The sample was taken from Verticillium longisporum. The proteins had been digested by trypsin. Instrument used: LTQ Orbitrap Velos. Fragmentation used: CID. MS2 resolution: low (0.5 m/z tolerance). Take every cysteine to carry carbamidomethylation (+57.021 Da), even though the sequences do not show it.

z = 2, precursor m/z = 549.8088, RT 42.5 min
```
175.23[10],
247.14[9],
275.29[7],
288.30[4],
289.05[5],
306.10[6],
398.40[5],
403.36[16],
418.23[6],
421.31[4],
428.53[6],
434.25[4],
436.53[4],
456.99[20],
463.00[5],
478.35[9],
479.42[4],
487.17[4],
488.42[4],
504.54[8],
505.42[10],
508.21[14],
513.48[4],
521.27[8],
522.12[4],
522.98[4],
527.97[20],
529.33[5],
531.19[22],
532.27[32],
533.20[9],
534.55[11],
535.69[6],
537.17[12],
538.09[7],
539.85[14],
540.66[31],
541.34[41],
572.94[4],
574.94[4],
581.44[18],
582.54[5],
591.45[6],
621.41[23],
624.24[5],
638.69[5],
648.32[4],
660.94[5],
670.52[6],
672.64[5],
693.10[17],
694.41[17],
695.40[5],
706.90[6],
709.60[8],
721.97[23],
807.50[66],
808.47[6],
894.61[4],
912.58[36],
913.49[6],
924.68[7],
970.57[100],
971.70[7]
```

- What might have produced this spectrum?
  KYWISFVR - 0.99

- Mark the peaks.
  175.23 is y1 | 275.29 is b2-NH3 | 403.36 is y3-H2O | 421.31 is y3 | 478.35 is b3 | 479.42 is b3 13C | 508.21 is y4 | 540.66 is prec-H2O++ | 591.45 is b4 | 621.41 is y5 | 807.50 is y6 | 924.68 is b7 | 970.57 is y7 | 971.70 is y7 13C